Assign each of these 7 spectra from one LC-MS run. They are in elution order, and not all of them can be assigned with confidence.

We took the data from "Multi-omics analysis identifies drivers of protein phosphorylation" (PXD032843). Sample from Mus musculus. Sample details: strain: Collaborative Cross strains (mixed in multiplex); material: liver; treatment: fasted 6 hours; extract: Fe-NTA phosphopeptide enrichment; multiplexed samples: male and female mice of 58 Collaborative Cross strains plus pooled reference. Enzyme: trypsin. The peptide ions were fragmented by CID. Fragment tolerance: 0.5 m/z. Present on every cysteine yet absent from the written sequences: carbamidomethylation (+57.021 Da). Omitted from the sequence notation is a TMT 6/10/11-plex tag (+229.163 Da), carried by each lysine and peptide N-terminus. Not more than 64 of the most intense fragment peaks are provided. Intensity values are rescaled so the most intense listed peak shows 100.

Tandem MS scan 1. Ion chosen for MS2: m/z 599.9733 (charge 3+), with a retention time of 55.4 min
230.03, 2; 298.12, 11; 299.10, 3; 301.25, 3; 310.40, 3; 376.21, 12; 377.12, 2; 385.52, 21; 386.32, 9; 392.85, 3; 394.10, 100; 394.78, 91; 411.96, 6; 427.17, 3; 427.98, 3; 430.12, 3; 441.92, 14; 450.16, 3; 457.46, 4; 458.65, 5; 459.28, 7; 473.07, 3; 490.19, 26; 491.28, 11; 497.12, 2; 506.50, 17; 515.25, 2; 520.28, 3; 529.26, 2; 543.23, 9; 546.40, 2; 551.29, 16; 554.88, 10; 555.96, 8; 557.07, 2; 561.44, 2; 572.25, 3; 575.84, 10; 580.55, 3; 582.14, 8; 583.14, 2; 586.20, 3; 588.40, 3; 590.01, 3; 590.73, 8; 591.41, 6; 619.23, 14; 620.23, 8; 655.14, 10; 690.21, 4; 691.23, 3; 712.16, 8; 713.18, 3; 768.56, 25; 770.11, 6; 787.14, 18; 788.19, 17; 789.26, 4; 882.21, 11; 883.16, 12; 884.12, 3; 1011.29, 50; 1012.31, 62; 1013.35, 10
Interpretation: S[Phospho]SVEGLEPAENK, probability 0.60; else SS[Phospho]VEGLEPAENK, probability 0.40
Protein match: Signal recognition particle 14 kDa protein (Srp14, P16254); Location: 44-55
Annotation (top candidate):
230.03, 2 <none>; 298.12, 11 <none>; 299.10, 3 <none>; 301.25, 3 <none>; 310.40, 3 <none>; 376.21, 12 <y1>; 377.12, 2 <y1+i>; 385.52, 21 <none>; 386.32, 9 <none>; 392.85, 3 <none>; 394.10, 100 <y5^2>; 394.78, 91 <none>; 411.96, 6 <none>; 427.17, 3 <none>; 427.98, 3 <none>; 430.12, 3 <none>; 441.92, 14 <b6^2>; 450.16, 3 <none>; 457.46, 4 <none>; 458.65, 5 <y6^2>; 459.28, 7 <none>; 473.07, 3 <none>; 490.19, 26 <y2>; 491.28, 11 <y2+i>; 497.12, 2 <none>; 506.50, 17 <none>; 515.25, 2 <y7^2>; 520.28, 3 <none>; 529.26, 2 <none>; 543.23, 9 <none>; 546.40, 2 <none>; 551.29, 16 <none>; 554.88, 10 <b8^2>; 555.96, 8 <none>; 557.07, 2 <none>; 561.44, 2 <none>; 572.25, 3 <none>; 575.84, 10 <none>; 580.55, 3 <none>; 582.14, 8 <none>; 583.14, 2 <none>; 586.20, 3 <none>; 588.40, 3 <none>; 590.01, 3 <none>; 590.73, 8 <b9^2>; 591.41, 6 <none>; 619.23, 14 <y3>; 620.23, 8 <none>; 655.14, 10 <b10^2>; 690.21, 4 <y4>; 691.23, 3 <none>; 712.16, 8 <b4>; 713.18, 3 <b4+i>; 768.56, 25 <none>; 770.11, 6 <none>; 787.14, 18 <y5>; 788.19, 17 <none>; 789.26, 4 <none>; 882.21, 11 <b6>; 883.16, 12 <none>; 884.12, 3 <none>; 1011.29, 50 <b7>; 1012.31, 62 <none>; 1013.35, 10 <none>

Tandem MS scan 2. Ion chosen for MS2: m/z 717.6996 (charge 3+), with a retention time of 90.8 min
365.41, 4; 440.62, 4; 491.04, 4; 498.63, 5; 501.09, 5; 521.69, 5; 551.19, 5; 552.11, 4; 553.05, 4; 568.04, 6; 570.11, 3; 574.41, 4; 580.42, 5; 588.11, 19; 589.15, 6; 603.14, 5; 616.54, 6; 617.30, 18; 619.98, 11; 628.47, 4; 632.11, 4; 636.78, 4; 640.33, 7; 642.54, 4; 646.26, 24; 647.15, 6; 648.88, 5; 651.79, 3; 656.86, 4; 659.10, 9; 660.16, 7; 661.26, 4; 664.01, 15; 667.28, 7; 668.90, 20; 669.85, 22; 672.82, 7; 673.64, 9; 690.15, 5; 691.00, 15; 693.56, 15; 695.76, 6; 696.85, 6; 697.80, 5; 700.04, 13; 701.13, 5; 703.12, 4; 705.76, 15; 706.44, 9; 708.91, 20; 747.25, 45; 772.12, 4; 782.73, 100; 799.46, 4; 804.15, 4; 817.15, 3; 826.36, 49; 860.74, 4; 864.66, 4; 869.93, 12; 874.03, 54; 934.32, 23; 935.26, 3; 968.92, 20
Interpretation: KAAVQM[Oxidation]EFLASSES[Phospho]V, probability 0.85; else KAAVQM[Oxidation]EFLASS[Phospho]ESV, probability 0.10; else KAAVQM[Oxidation]EFLAS[Phospho]SESV, probability 0.05
Modifications: oxidation on M6 and phosphorylation on S14; Elemental formula: C85[13C]8H154N19[15N]2O32PS; Theoretical neutral mass: 2150.0736 Da; Error: +1.6 ppm; Share of listed intensity explained: 42%; Backbone bonds with an ion: 6 of 14; Protein match: Solute carrier family 2, facilitated glucose transporter member 2 (Slc2a2, P14246); Location: 509-523; Residues whose order the peaks leave open: K1-E7, F8-L9, S14-V15
Annotation (top candidate):
365.41, 4 <none>; 440.62, 4 <none>; 491.04, 4 <none>; 498.63, 5 <none>; 501.09, 5 <y4>; 521.69, 5 <none>; 551.19, 5 <none>; 552.11, 4 <none>; 553.05, 4 <none>; 568.04, 6 <none>; 570.11, 3 <none>; 574.41, 4 <none>; 580.42, 5 <none>; 588.11, 19 <y5>; 589.15, 6 <y5+i>; 603.14, 5 <none>; 616.54, 6 <none>; 617.30, 18 <b7^2>; 619.98, 11 <none>; 628.47, 4 <none>; 632.11, 4 <none>; 636.78, 4 <none>; 640.33, 7 <none>; 642.54, 4 <none>; 646.26, 24 <none>; 647.15, 6 <none>; 648.88, 5 <none>; 651.79, 3 <none>; 656.86, 4 <none>; 659.10, 9 <y6>; 660.16, 7 <none>; 661.26, 4 <none>; 664.01, 15 <none>; 667.28, 7 <none>; 668.90, 20 <none>; 669.85, 22 <none>; 672.82, 7 <none>; 673.64, 9 <none>; 690.15, 5 <none>; 691.00, 15 <none>; 693.56, 15 <none>; 695.76, 6 <none>; 696.85, 6 <none>; 697.80, 5 <none>; 700.04, 13 <none>; 701.13, 5 <none>; 703.12, 4 <none>; 705.76, 15 <none>; 706.44, 9 <none>; 708.91, 20 <none>; 747.25, 45 <b9^2>; 772.12, 4 <none>; 782.73, 100 <b10^2>; 799.46, 4 <none>; 804.15, 4 <none>; 817.15, 3 <none>; 826.36, 49 <b11^2>; 860.74, 4 <none>; 864.66, 4 <none>; 869.93, 12 <b12^2>; 874.03, 54 <none>; 934.32, 23 <b13^2>; 935.26, 3 <none>; 968.92, 20 <b14-98^2>

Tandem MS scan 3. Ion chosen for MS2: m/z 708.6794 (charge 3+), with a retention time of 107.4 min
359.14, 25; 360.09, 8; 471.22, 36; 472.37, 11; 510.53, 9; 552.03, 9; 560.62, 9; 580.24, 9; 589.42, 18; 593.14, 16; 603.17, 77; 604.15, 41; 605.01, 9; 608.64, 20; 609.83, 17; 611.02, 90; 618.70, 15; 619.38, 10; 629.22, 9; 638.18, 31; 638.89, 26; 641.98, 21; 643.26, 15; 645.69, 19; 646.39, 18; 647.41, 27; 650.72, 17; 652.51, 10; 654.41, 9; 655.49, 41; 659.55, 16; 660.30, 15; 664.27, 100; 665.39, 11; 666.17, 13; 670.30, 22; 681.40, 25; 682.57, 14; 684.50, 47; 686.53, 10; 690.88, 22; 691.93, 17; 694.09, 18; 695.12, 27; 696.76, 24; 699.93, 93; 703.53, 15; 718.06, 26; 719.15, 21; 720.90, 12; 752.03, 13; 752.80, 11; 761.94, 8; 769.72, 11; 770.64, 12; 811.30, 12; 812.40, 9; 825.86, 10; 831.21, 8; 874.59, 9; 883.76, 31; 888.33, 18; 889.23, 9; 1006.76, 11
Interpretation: LQPSSS[Phospho]PETGLDPFPSR, probability 0.65; else LQPSSSPET[Phospho]GLDPFPSR, probability 0.20; else LQPSS[Phospho]SPETGLDPFPSR, probability 0.10
Protein match: Ataxin-2-like protein (Atxn2l, Q7TQH0); Location: 557-573
Annotation (top candidate):
359.14, 25 <y3>; 360.09, 8 <y3+i>; 471.22, 36 <b2>; 472.37, 11 <b2+i>; 510.53, 9 <none>; 552.03, 9 <none>; 560.62, 9 <none>; 580.24, 9 <none>; 589.42, 18 <none>; 593.14, 16 <none>; 603.17, 77 <y5>; 604.15, 41 <y5+i>; 605.01, 9 <none>; 608.64, 20 <none>; 609.83, 17 <none>; 611.02, 90 <none>; 618.70, 15 <b9^2>; 619.38, 10 <none>; 629.22, 9 <none>; 638.18, 31 <b10-18^2 or b4-17>; 638.89, 26 <none>; 641.98, 21 <none>; 643.26, 15 <none>; 645.69, 19 <none>; 646.39, 18 <none>; 647.41, 27 <b10^2>; 650.72, 17 <none>; 652.51, 10 <none>; 654.41, 9 <none>; 655.49, 41 <none>; 659.55, 16 <none>; 660.30, 15 <none>; 664.27, 100 <none>; 665.39, 11 <none>; 666.17, 13 <none>; 670.30, 22 <none>; 681.40, 25 <none>; 682.57, 14 <none>; 684.50, 47 <none>; 686.53, 10 <none>; 690.88, 22 <none>; 691.93, 17 <none>; 694.09, 18 <none>; 695.12, 27 <none>; 696.76, 24 <none>; 699.93, 93 <none>; 703.53, 15 <none>; 718.06, 26 <none>; 719.15, 21 <none>; 720.90, 12 <none>; 752.03, 13 <none>; 752.80, 11 <none>; 761.94, 8 <none>; 769.72, 11 <none>; 770.64, 12 <none>; 811.30, 12 <b6-98>; 812.40, 9 <none>; 825.86, 10 <none>; 831.21, 8 <none>; 874.59, 9 <none>; 883.76, 31 <b14^2>; 888.33, 18 <y8>; 889.23, 9 <y8+i>; 1006.76, 11 <none>

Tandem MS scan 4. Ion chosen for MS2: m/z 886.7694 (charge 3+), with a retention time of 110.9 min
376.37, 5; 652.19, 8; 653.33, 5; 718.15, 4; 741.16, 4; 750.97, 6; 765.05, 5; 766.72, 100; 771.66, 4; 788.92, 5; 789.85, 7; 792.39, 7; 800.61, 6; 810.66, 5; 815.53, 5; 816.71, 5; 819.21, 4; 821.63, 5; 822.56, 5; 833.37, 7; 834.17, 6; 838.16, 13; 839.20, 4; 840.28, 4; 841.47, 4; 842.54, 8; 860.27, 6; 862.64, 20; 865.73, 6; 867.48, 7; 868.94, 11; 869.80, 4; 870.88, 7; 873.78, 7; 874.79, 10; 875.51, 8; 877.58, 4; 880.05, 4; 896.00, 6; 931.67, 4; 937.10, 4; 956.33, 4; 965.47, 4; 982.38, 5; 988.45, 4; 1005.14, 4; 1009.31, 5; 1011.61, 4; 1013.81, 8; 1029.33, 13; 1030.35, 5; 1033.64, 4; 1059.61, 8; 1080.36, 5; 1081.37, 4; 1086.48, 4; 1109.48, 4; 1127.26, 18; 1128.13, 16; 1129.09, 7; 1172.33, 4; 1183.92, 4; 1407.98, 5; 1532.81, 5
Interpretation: QESGSS[Phospho]LEPPSGLALEDGAHVLR, probability 0.40; else QESGS[Phospho]SLEPPSGLALEDGAHVLR, probability 0.35; else QES[Phospho]GSSLEPPSGLALEDGAHVLR, probability 0.15
Protein match: Trafficking protein particle complex subunit 10 (Trappc10, Q3TLI0); Location: 705-727
Annotation (top candidate):
376.37, 5 <none>; 652.19, 8 <y6>; 653.33, 5 <none>; 718.15, 4 <b5>; 741.16, 4 <none>; 750.97, 6 <none>; 765.05, 5 <none>; 766.72, 100 <y15^2>; 771.66, 4 <none>; 788.92, 5 <none>; 789.85, 7 <b13^2>; 792.39, 7 <none>; 800.61, 6 <none>; 810.66, 5 <none>; 815.53, 5 <none>; 816.71, 5 <none>; 819.21, 4 <none>; 821.63, 5 <none>; 822.56, 5 <none>; 833.37, 7 <none>; 834.17, 6 <none>; 838.16, 13 <none>; 839.20, 4 <none>; 840.28, 4 <none>; 841.47, 4 <none>; 842.54, 8 <none>; 860.27, 6 <none>; 862.64, 20 <none>; 865.73, 6 <none>; 867.48, 7 <none>; 868.94, 11 <none>; 869.80, 4 <none>; 870.88, 7 <none>; 873.78, 7 <none>; 874.79, 10 <none>; 875.51, 8 <none>; 877.58, 4 <none>; 880.05, 4 <none>; 896.00, 6 <none>; 931.67, 4 <none>; 937.10, 4 <none>; 956.33, 4 <none>; 965.47, 4 <y19-98^2>; 982.38, 5 <none>; 988.45, 4 <none>; 1005.14, 4 <none>; 1009.31, 5 <y9>; 1011.61, 4 <none>; 1013.81, 8 <none>; 1029.33, 13 <b8-98>; 1030.35, 5 <b8-98+i>; 1033.64, 4 <none>; 1059.61, 8 <none>; 1080.36, 5 <y10>; 1081.37, 4 <y10+i>; 1086.48, 4 <y21^2>; 1109.48, 4 <none>; 1127.26, 18 <b8>; 1128.13, 16 <b8+i>; 1129.09, 7 <none>; 1172.33, 4 <none>; 1183.92, 4 <none>; 1407.98, 5 <none>; 1532.81, 5 <none>

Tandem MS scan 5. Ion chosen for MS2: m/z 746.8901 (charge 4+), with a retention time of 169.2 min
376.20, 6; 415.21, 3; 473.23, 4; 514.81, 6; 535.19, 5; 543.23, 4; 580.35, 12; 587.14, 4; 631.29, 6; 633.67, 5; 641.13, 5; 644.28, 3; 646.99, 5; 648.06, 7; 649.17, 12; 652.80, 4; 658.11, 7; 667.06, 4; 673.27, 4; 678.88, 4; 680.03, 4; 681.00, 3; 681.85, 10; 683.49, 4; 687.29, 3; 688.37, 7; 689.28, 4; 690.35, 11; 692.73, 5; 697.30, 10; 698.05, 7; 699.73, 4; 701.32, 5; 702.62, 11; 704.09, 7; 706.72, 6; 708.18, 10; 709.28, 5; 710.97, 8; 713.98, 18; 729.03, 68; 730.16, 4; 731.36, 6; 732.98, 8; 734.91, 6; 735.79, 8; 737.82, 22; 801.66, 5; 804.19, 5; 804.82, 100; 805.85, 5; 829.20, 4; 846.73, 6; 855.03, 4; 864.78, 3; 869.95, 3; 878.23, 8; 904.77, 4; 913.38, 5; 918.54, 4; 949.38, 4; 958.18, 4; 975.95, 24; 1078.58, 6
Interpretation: AVQLMQQMANSNGSILPSALSAS[Phospho]K, probability 0.75; else AVQLMQQMANSNGSILPSALS[Phospho]ASK, probability 0.15
Protein match: BAR/IMD domain-containing adapter protein 2 (Baiap2, Q8BKX1); Location: 240-263
Annotation (top candidate):
376.20, 6 <y1>; 415.21, 3 <none>; 473.23, 4 <none>; 514.81, 6 <none>; 535.19, 5 <none>; 543.23, 4 <y2>; 580.35, 12 <b8^2>; 587.14, 4 <none>; 631.29, 6 <none>; 633.67, 5 <none>; 641.13, 5 <none>; 644.28, 3 <none>; 646.99, 5 <none>; 648.06, 7 <none>; 649.17, 12 <none>; 652.80, 4 <none>; 658.11, 7 <none>; 667.06, 4 <none>; 673.27, 4 <none>; 678.88, 4 <none>; 680.03, 4 <none>; 681.00, 3 <none>; 681.85, 10 <none>; 683.49, 4 <none>; 687.29, 3 <none>; 688.37, 7 <none>; 689.28, 4 <none>; 690.35, 11 <none>; 692.73, 5 <none>; 697.30, 10 <none>; 698.05, 7 <none>; 699.73, 4 <none>; 701.32, 5 <y4>; 702.62, 11 <none>; 704.09, 7 <none>; 706.72, 6 <none>; 708.18, 10 <none>; 709.28, 5 <none>; 710.97, 8 <none>; 713.98, 18 <none>; 729.03, 68 <none>; 730.16, 4 <none>; 731.36, 6 <none>; 732.98, 8 <none>; 734.91, 6 <none>; 735.79, 8 <none>; 737.82, 22 <none>; 801.66, 5 <none>; 804.19, 5 <none>; 804.82, 100 <none>; 805.85, 5 <none>; 829.20, 4 <none>; 846.73, 6 <none>; 855.03, 4 <none>; 864.78, 3 <none>; 869.95, 3 <none>; 878.23, 8 <y15^2>; 904.77, 4 <none>; 913.38, 5 <none>; 918.54, 4 <none>; 949.38, 4 <none>; 958.18, 4 <none>; 975.95, 24 <none>; 1078.58, 6 <none>

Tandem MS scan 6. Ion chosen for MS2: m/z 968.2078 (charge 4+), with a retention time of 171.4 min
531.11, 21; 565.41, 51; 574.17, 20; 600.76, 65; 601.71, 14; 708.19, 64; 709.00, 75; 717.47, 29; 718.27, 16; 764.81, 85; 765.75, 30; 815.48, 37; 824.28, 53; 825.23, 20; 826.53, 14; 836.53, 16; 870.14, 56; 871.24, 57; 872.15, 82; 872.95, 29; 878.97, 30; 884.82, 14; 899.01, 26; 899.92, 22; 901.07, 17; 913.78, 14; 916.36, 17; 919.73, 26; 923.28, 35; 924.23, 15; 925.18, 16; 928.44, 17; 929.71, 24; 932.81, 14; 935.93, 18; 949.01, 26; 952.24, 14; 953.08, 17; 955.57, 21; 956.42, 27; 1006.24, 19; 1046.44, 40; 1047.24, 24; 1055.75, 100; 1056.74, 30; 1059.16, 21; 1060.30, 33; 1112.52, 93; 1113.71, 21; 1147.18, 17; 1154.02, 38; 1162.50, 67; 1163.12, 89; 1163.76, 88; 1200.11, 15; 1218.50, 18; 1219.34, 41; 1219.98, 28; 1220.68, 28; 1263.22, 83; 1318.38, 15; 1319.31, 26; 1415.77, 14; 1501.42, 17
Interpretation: YFDDEFTAQSITITPPDRYDS[Phospho]LDPLELDQR, probability 0.55; else YFDDEFTAQSITIT[Phospho]PPDRYDSLDPLELDQR, probability 0.20; else YFDDEFTAQSITITPPDRY[Phospho]DSLDPLELDQR, probability 0.10
Protein match: RAC-beta serine/threonine-protein kinase (Akt2, Q60823); Location: 438-467
Annotation (top candidate):
531.11, 21 <y4>; 565.41, 51 <none>; 574.17, 20 <none>; 600.76, 65 <none>; 601.71, 14 <none>; 708.19, 64 <none>; 709.00, 75 <none>; 717.47, 29 <none>; 718.27, 16 <none>; 764.81, 85 <none>; 765.75, 30 <none>; 815.48, 37 <none>; 824.28, 53 <none>; 825.23, 20 <none>; 826.53, 14 <none>; 836.53, 16 <none>; 870.14, 56 <none>; 871.24, 57 <none>; 872.15, 82 <none>; 872.95, 29 <none>; 878.97, 30 <none>; 884.82, 14 <none>; 899.01, 26 <none>; 899.92, 22 <none>; 901.07, 17 <none>; 913.78, 14 <none>; 916.36, 17 <none>; 919.73, 26 <none>; 923.28, 35 <none>; 924.23, 15 <none>; 925.18, 16 <none>; 928.44, 17 <none>; 929.71, 24 <none>; 932.81, 14 <none>; 935.93, 18 <none>; 949.01, 26 <none>; 952.24, 14 <none>; 953.08, 17 <none>; 955.57, 21 <none>; 956.42, 27 <y15^2>; 1006.24, 19 <none>; 1046.44, 40 <b6>; 1047.24, 24 <b6+i>; 1055.75, 100 <y17^2>; 1056.74, 30 <none>; 1059.16, 21 <none>; 1060.30, 33 <none>; 1112.52, 93 <none>; 1113.71, 21 <none>; 1147.18, 17 <none>; 1154.02, 38 <none>; 1162.50, 67 <y19^2>; 1163.12, 89 <none>; 1163.76, 88 <none>; 1200.11, 15 <none>; 1218.50, 18 <b8>; 1219.34, 41 <y20^2>; 1219.98, 28 <none>; 1220.68, 28 <none>; 1263.22, 83 <none>; 1318.38, 15 <none>; 1319.31, 26 <none>; 1415.77, 14 <none>; 1501.42, 17 <none>

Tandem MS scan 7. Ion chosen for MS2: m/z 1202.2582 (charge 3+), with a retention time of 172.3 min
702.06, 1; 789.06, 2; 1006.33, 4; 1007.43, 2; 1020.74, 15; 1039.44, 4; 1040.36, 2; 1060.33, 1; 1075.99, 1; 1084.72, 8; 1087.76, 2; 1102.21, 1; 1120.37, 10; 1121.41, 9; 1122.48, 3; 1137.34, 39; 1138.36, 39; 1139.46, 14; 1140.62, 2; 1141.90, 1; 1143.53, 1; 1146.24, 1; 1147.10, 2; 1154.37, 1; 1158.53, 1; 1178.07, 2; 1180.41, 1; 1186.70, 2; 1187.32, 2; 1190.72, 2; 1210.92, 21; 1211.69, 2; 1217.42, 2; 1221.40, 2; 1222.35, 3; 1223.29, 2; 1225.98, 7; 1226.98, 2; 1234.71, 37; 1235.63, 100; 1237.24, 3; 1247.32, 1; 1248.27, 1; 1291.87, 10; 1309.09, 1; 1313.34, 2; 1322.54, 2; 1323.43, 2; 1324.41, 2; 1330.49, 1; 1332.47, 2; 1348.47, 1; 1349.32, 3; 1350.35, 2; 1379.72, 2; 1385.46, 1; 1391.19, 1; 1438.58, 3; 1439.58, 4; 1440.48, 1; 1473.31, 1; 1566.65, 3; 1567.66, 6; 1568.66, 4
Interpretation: LGGS[Phospho]AESLIPGFQPTQGDAFTTPSFSAGTGLQR, probability 0.55; else LGGSAES[Phospho]LIPGFQPTQGDAFTTPSFSAGTGLQR, probability 0.25
Protein match: AP2 associated kinase 1 (Aak1, A0A571BDM4); Location: 190-222
Annotation (top candidate):
702.06, 1 <none>; 789.06, 2 <none>; 1006.33, 4 <none>; 1007.43, 2 <none>; 1020.74, 15 <none>; 1039.44, 4 <b9-98>; 1040.36, 2 <b9-98+i>; 1060.33, 1 <none>; 1075.99, 1 <none>; 1084.72, 8 <none>; 1087.76, 2 <none>; 1102.21, 1 <none>; 1120.37, 10 <y11>; 1121.41, 9 <none>; 1122.48, 3 <none>; 1137.34, 39 <b9>; 1138.36, 39 <none>; 1139.46, 14 <none>; 1140.62, 2 <none>; 1141.90, 1 <none>; 1143.53, 1 <none>; 1146.24, 1 <none>; 1147.10, 2 <none>; 1154.37, 1 <none>; 1158.53, 1 <none>; 1178.07, 2 <none>; 1180.41, 1 <none>; 1186.70, 2 <none>; 1187.32, 2 <none>; 1190.72, 2 <none>; 1210.92, 21 <none>; 1211.69, 2 <none>; 1217.42, 2 <none>; 1221.40, 2 <y12>; 1222.35, 3 <none>; 1223.29, 2 <none>; 1225.98, 7 <none>; 1226.98, 2 <none>; 1234.71, 37 <y24^2>; 1235.63, 100 <none>; 1237.24, 3 <none>; 1247.32, 1 <none>; 1248.27, 1 <none>; 1291.87, 10 <b23^2>; 1309.09, 1 <none>; 1313.34, 2 <none>; 1322.54, 2 <none>; 1323.43, 2 <none>; 1324.41, 2 <none>; 1330.49, 1 <none>; 1332.47, 2 <none>; 1348.47, 1 <none>; 1349.32, 3 <none>; 1350.35, 2 <none>; 1379.72, 2 <none>; 1385.46, 1 <none>; 1391.19, 1 <none>; 1438.58, 3 <none>; 1439.58, 4 <none>; 1440.48, 1 <none>; 1473.31, 1 <none>; 1566.65, 3 <none>; 1567.66, 6 <none>; 1568.66, 4 <none>